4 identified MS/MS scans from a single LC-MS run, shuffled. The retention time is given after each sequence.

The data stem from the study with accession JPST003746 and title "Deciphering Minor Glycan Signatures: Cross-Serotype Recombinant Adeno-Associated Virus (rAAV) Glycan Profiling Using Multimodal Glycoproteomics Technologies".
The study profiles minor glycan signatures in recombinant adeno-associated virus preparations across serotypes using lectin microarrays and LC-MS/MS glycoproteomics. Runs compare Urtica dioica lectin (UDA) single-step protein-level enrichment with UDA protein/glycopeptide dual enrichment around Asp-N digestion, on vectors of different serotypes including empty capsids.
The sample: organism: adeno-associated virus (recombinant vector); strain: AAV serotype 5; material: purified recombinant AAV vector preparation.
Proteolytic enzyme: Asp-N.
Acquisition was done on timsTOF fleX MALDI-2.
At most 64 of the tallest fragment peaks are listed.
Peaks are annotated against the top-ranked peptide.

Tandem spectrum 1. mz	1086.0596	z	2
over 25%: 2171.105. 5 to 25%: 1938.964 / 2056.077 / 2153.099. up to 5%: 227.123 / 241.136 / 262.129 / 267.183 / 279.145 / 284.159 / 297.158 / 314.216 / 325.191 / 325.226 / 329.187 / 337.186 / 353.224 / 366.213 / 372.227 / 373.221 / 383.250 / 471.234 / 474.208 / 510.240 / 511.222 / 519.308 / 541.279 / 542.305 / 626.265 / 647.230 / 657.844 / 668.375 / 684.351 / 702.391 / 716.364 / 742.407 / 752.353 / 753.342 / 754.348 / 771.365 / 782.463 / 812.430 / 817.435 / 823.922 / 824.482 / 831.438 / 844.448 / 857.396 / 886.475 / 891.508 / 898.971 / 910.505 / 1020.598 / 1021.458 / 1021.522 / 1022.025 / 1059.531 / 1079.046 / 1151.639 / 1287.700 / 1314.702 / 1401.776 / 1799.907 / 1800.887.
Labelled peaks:
857.40 → y(7)
1799.91 → y(16)
2056.08 → y(18)
372.23 → b(3)
668.38 → b(7)
519.31 → b(10)²⁺
1151.64 → b(11)
1314.70 → b(12)
1401.78 → b(13)
831.44 → b(15)²⁺
1938.96 → b(17)
329.19 → y(3)-H2O
752.35 → y(6)-H2O
753.34 → y(6)-NH3
891.51 → b(9)-H2O
1020.60 → b(10)-NH3
2171.11 → precursor
Suggested sequence: DKKGPAAIQKNYSPYYNTI
Estimated probability: 0.99
RT (min): 63.4

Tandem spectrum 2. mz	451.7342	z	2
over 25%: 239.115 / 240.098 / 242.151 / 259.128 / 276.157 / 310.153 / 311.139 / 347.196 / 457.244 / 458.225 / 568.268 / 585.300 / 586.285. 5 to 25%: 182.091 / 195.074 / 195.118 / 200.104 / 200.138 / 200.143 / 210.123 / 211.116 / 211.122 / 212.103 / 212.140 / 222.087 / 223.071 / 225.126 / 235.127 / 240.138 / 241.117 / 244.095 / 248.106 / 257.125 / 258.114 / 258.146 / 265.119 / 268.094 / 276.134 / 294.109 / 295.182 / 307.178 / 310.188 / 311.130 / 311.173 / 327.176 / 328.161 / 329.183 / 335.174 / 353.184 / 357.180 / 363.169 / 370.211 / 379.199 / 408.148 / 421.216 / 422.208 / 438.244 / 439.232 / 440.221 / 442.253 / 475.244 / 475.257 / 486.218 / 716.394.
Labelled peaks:
276.16 → y(2)
347.20 → y(3)
475.26 → y(4)
716.39 → y(6)
258.15 → y(2)-H2O
259.13 → y(2)-NH3
329.18 → y(3)-H2O
457.24 → y(4)-H2O
458.23 → y(4)-NH3
585.30 → y(5)-H2O
586.29 → y(5)-NH3
328.16 → int(QQA)
370.21 → int(LQQ)
Suggested sequence: DALQQAKE
Estimated probability: 0.99
RT (min): 15.3

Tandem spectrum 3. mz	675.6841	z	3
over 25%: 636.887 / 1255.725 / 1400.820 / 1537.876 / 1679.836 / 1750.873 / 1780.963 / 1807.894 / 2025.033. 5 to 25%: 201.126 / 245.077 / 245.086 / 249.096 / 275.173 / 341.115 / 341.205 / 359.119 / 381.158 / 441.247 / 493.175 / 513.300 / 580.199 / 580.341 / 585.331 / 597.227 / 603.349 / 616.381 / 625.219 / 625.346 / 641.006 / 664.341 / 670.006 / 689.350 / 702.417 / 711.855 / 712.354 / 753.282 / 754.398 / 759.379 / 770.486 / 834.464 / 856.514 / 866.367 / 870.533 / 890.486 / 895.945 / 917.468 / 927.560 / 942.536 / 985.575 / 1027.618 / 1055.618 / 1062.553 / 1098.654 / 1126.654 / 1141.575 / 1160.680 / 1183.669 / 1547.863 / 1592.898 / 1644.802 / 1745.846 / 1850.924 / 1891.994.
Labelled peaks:
275.17 → y(3)
603.35 → y(7)
702.42 → y(8)
580.34 → y(12)²⁺
636.89 → y(13)²⁺
1400.82 → y(14)
1537.88 → y(15)
1780.96 → y(17)
245.08 → b(2)
359.12 → b(3)
625.22 → b(5)
753.28 → b(6)
866.37 → b(7)
711.86 → b(12)²⁺
1679.84 → b(15)
1750.87 → b(16)
1807.89 → b(17)
201.13 → y(2)-NH3
585.33 → y(7)-H2O
942.54 → y(10)-NH3
1055.62 → y(11)-NH3
1255.73 → y(13)-NH3
1891.99 → y(18)-H2O
341.12 → b(3)-H2O
895.95 → b(17)-NH3²⁺
597.23 → a(5)
670.01 → precursor-NH3³⁺
2025.03 → precursor
712.35 → b(12)²⁺ isotope
Suggested sequence: DENEHQLSLRTVSLGAGAK
Estimated probability: 0.99
RT (min): 63.5

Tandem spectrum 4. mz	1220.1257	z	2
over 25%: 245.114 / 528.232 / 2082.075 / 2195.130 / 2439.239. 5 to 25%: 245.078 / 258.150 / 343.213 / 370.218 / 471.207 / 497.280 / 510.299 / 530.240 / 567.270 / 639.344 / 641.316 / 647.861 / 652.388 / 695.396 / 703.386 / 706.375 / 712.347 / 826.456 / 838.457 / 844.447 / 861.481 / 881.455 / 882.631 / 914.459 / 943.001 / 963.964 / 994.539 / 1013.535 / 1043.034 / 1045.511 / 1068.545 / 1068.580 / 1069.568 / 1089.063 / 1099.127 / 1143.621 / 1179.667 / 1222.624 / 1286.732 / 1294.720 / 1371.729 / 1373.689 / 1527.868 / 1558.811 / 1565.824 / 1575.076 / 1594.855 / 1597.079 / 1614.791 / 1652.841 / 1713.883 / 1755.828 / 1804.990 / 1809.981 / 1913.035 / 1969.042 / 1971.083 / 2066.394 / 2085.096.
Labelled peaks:
245.11 → y(2)
471.21 → y(4)
528.23 → y(5)
641.32 → y(6)
1045.51 → y(10)
1614.79 → y(15)
1713.88 → y(16)
2082.08 → y(20)
245.08 → b(2)
639.34 → b(6)
1068.58 → b(10)
1969.04 → b(19)
2195.13 → b(21)
1089.06 → b(21)-H2O²⁺
2439.24 → precursor
Suggested sequence: DEIPALSVSRPQTGLSFLGPEPE
Estimated probability: 0.99
RT (min): 74.1